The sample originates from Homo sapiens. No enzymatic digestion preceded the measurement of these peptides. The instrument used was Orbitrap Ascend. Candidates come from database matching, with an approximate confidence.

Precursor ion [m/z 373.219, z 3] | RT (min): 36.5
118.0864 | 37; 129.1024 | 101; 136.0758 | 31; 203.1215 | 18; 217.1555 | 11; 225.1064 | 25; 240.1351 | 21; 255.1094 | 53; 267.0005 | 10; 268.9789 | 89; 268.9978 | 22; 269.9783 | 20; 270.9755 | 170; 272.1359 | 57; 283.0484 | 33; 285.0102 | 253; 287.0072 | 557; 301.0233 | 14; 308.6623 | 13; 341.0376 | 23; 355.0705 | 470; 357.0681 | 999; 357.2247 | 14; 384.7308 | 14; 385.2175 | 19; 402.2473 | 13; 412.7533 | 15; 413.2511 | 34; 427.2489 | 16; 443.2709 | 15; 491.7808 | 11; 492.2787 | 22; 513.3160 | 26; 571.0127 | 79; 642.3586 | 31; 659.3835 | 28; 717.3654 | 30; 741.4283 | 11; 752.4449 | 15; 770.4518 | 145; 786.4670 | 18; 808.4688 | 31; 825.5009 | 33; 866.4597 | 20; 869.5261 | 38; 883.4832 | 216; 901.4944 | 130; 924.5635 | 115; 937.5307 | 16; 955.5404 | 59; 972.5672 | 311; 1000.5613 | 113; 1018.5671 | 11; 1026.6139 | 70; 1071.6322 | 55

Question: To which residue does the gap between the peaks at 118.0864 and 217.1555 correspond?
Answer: The gap amounts to 99.0691; the matching residue is valine (V) at residue mass 99.0684.

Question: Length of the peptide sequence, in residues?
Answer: 9 amino acid residues.

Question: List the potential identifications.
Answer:
  DRLKEKMVV (99%)

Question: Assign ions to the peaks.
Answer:
* 118.0864 = y1
* 217.1555 = y2
* 272.1359 = b2
* 385.2175 = b3
* 513.3160 = b4
* 642.3586 = b5
* 770.4518 = b6
* 901.4944 = b7
* 1000.5613 = b8
* 255.1094 = b2-NH3
* 752.4449 = b6-H2O
* 883.4832 = b7-H2O
* 491.7808 = b8-H2O 2+
* 357.2247 = a3
* 972.5672 = a8

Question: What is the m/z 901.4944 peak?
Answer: m/z 901.4944 represents b7, namely the first 7 residues (DRLKEKM), charge 1+.

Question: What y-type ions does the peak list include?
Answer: y1 and y2.

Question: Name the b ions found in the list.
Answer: b2, b3, b4, b5, b6, b7 and b8.